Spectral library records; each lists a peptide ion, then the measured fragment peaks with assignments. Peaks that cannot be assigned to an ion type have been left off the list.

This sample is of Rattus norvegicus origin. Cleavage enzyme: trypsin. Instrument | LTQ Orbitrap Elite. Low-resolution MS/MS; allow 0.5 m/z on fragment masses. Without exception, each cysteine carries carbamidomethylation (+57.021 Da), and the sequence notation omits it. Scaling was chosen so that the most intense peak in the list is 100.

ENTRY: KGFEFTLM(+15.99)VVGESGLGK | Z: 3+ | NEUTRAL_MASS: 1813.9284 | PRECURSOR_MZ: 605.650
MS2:
- 373.9 (6) "y8(2+)"
- 461.4 (4) "y5"
- 485.9 (21) "b8(2+)"
- 535.5 (31) "b9(2+)"
- 647.4 (100) "y7"
- 648.4 (17) "y7+i"
- 710.6 (3) "b6"
- 721.5 (7) "b13(2+)"
- 746.5 (16) "y8"
- 747.5 (5) "y8+i"
- 823.6 (11) "b7"
- 824.5 (8) "b7+i"
- 845.7 (9) "y9"
- 970.6 (11) "b8"
- 971.5 (8) "b8+i"
- 1069.7 (10) "b9"
- 1070.7 (4) "b9+i"
P(correct): 99%

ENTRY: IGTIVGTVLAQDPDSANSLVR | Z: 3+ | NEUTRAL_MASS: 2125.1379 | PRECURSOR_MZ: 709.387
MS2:
- 474.2 (12) "y4"
- 479.9 (95) "y9(2+)"
- 484.3 (14) "b5"
- 527.4 (10) "b11(2+)"
- 537.2 (35) "y10(2+)"
- 588.3 (38) "y5"
- 589.5 (12) "y5+i"
- 601.3 (21) "y11(2+)"
- 624.4 (25) "b13-18(2+) or b7-18"
- 637.0 (92) "y12(2+)"
- 642.4 (11) "b7"
- 659.3 (20) "y6"
- 723.5 (32) "b8-18"
- 724.5 (9) "b8-18+i"
- 741.4 (24) "b8"
- 742.9 (47) "y14(2+)"
- 746.5 (25) "y7"
- 836.6 (37) "b9-18"
- 854.5 (22) "b9"
- 861.5 (25) "y8"
- 871.7 (40) "y17(2+)"
- 907.5 (19) "b10-18"
- 927.2 (9) "b19(2+)"
- 958.5 (100) "y9"
- 959.5 (31) "y9+i"
- 976.8 (16) "b20(2+)"
- 1053.6 (14) "b11"
- 1073.6 (31) "y10"
- 1074.6 (14) "y10+i"
- 1168.7 (38) "b12"
- 1169.7 (19) "b12+i"
P(correct): 99%